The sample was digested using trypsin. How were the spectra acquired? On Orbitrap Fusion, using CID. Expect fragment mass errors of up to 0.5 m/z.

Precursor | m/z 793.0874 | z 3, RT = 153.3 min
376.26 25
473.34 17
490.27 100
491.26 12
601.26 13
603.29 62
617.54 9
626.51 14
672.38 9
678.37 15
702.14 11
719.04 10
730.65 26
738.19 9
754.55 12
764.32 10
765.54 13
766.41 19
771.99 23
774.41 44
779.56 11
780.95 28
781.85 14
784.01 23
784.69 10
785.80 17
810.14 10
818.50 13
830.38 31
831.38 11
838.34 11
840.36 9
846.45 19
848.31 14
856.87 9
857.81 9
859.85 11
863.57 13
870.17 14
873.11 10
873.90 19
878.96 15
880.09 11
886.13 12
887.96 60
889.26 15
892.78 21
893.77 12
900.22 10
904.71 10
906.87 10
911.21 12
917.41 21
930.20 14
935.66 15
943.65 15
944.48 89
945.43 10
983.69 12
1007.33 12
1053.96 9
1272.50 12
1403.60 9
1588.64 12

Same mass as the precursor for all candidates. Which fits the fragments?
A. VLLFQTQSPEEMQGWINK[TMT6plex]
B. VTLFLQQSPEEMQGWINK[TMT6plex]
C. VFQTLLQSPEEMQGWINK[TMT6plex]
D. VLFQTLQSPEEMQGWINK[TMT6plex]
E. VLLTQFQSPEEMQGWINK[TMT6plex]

VLLFQTQSPEEMQGWINK[TMT6plex], candidate A. The b and y ions that match come to 17 for A, 14 for B, 14 for C, 15 for D and 14 for E.

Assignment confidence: high
Assigned peaks: 490.27 -> y2, 944.48 -> b16^2+, 603.29 -> y3, 887.96 -> b15^2+, 774.41 -> y11^2+, 830.38 -> b7, 376.26 -> y1, 917.41 -> b8, 846.45 -> y5, 766.41 -> b13^2+, 785.80 -> b14-H2O^2+, 473.34 -> b4, 935.66 -> b16-H2O^2+, 878.96 -> b15-H2O^2+, 601.26 -> b5, 1272.50 -> b11, 1588.64 -> b14, 491.26 -> y2 isotope, 831.38 -> b7 isotope, 838.34 -> y12^2+, 1403.60 -> b12